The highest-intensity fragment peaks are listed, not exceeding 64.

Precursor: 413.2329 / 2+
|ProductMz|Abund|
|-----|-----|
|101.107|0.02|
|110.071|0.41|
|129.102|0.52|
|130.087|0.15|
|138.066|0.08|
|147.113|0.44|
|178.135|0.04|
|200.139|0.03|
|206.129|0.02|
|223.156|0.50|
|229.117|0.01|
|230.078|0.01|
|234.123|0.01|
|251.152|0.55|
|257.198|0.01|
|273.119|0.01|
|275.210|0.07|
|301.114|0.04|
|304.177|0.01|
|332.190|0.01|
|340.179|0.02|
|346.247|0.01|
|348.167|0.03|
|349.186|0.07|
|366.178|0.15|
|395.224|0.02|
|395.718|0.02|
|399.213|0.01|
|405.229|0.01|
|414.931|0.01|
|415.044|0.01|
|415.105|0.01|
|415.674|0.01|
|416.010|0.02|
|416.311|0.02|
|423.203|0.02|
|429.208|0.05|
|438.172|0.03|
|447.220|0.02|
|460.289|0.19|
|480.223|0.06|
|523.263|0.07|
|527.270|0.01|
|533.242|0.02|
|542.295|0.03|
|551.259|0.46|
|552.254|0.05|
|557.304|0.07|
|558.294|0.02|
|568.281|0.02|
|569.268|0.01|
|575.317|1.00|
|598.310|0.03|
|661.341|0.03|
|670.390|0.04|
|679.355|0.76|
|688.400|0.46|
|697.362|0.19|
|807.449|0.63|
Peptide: HIDGGAKK - high, 99%
Calculated monoisotopic mass: 824.4505 Da | Matched intensity: 81% | Neutral mass: 824.451 Da
Peak labels: 101.107: imm(K), 110.071: imm(H), 129.102: y1-H2O, 130.087: y1-NH3, 147.113: y1, 200.139: AK internal, 223.156: a2, 230.078: DGG internal, 251.152: b2, 257.198: y2-H2O, 275.210: y2, 301.114: DGGA internal, 340.179: b7^2+, 346.247: y3, 348.167: b3-H2O, 366.178: b3, 423.203: b4, 460.289: y5, 480.223: b5, 523.263: a6, 533.242: b6-H2O, 551.259: b6, 557.304: y6-H2O, 558.294: y6-NH3, 575.317: y6, 661.341: b7-H2O, 670.390: y7-H2O, 679.355: b7, 688.400: y7

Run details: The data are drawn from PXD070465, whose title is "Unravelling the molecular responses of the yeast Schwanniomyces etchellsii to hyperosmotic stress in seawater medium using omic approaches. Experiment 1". Cells lysed, protein cleaned on 1D SDS-PAGE gel, trypsin digestion; nanoLC C18, 45 min gradient, TripleTOF 6600plus in SWATH mode, spectral library from gel slices. The sample: organism: Schwanniomyces etchellsii; strain: CECT 11406; material: yeast cells. Digestion protease: trypsin. The instrument used was TripleTOF 6600+.